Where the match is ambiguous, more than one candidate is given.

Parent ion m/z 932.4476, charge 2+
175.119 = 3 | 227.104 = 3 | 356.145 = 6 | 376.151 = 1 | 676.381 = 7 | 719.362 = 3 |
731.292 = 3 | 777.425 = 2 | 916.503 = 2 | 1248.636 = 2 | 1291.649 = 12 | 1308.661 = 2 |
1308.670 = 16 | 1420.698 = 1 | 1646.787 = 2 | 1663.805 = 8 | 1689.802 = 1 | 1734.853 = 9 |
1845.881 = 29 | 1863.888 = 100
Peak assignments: 175.119 [y1], 676.381 [y5], 1308.670 [y10], 719.362 [y11++], 1663.805 [y13], 1734.853 [y14], 1689.802 [b14], 916.503 [y7-NH3], 1291.649 [y10-NH3], 1420.698 [y11-NH3], 1646.787 [y13-NH3], 1863.888 [prec], 356.145 [PEE internal], 376.151 [PYD internal], 731.292 [PEEPYD internal]
Peptide: EAPEEPYDTRPLYQR
Confidence in the match: highly likely, 90%
Mods: none
Chemical formula: C82H122N22O28
Calculated mass: 1862.8799 Da
Error: +0.4 ppm
Observed mass: 1862.881 Da
Residues the ladder does not order: P3-E4, P6-R10, P11-Q14

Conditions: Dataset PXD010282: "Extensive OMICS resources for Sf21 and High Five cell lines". Species in the dataset: Spodoptera frugiperda and Trichoplusia ni. Sample conditions: strain: High Five; material: cells; extract: tryptic peptides, high pH reversed-phase prefractionated; method: MaxQuant Andromeda peak list, HCD FTMS. Proteins were digested with trypsin. Multiply charged fragments may be listed at their singly charged m/z, since the data were charge-deconvoluted.